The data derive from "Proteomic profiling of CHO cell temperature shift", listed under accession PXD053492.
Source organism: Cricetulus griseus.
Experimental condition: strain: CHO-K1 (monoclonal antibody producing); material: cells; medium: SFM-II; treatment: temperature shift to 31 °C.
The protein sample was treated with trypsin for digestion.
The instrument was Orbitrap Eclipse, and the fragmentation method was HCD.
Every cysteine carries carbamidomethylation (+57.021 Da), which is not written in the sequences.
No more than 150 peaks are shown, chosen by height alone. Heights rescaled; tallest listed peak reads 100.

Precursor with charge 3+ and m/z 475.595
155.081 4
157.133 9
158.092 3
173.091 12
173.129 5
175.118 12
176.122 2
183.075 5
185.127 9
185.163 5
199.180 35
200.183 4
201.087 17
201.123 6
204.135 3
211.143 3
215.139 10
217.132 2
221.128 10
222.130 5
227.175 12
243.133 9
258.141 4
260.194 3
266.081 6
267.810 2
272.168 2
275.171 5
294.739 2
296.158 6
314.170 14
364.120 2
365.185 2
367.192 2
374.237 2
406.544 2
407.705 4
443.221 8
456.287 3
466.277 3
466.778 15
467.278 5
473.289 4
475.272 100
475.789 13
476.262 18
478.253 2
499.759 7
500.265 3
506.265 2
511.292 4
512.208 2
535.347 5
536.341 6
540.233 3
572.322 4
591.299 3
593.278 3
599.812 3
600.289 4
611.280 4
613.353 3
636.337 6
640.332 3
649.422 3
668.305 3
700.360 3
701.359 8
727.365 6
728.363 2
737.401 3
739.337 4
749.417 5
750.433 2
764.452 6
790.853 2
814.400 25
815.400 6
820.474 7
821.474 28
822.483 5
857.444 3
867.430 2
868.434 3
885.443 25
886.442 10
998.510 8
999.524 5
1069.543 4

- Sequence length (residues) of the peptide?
  Length: 13 residues.

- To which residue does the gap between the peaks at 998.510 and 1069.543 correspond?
  Gap 71.033: alanine (A), residue mass 71.037.

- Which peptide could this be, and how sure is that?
  ILEALASSEHVQK (prob. 0.99)

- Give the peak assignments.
  * 275.171 = y2
* 374.237 = y3
* 511.292 = y4
* 640.332 = y5
* 727.365 = y6
* 814.400 = y7
* 407.705 = y7++
* 885.443 = y8
* 443.221 = y8++
* 998.510 = y9
* 499.759 = y9++
* 1069.543 = y10
* 599.812 = y11++
* 227.175 = b2
* 258.141 = y2-NH3
* 867.430 = y8-H2O
* 591.299 = y11-NH3++
* 199.180 = a2
* 296.158 = int(LEA-H2O)
* 314.170 = int(LEA)
* 200.183 = a2 M+1
* 500.265 = y9++ M+1
* 728.363 = y6 M+1
* 815.400 = y7 M+1
* 886.442 = y8 M+1

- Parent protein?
  Leucyl-cystinyl aminopeptidase (H671_2g6297, A0A061IDG6), residues 927 to 939 (other genes whose proteins hold it: 2).

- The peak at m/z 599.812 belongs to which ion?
  m/z 599.812 is assigned as y11++, that is, the last 11 residues (EALASSEHVQK), charge 2+.

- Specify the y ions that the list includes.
  y2, y3, y4, y5, y6, y7, y8, y9, y10 and y11.